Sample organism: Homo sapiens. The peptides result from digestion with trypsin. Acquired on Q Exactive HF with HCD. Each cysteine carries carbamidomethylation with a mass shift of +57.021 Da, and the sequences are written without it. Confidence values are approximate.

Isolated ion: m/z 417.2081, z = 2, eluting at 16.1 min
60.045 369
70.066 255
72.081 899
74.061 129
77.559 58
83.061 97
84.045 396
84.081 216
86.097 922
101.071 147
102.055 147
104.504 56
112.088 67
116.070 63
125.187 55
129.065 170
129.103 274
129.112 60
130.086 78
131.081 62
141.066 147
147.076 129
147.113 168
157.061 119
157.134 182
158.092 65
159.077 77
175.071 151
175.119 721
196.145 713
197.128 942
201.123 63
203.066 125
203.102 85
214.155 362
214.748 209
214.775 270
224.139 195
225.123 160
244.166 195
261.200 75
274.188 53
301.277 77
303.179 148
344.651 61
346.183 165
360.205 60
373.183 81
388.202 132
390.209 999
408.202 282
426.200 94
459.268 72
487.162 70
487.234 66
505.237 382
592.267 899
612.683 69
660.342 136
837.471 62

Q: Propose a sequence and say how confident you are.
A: QLSDSQR (confidence 0.99)

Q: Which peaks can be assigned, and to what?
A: S immonium 60.045 | Q-NH3 immonium 84.045 | L/I immonium 86.097 | a1 101.071 | R-NH3 immonium 112.088 | R immonium 129.112 | y1-NH3 158.092 | int. SD-CO 175.071 | y1 175.119 | int. LS 201.123 | int. SD 203.066 | a2 214.155 | b2-H2O 224.139 | b2-NH3 225.123 | y2 303.179 | y3-NH3 373.183 | y3 390.209 | precursor-H2O 2+ 408.202 | b4-H2O 426.200 | y4 505.237 | y5 592.267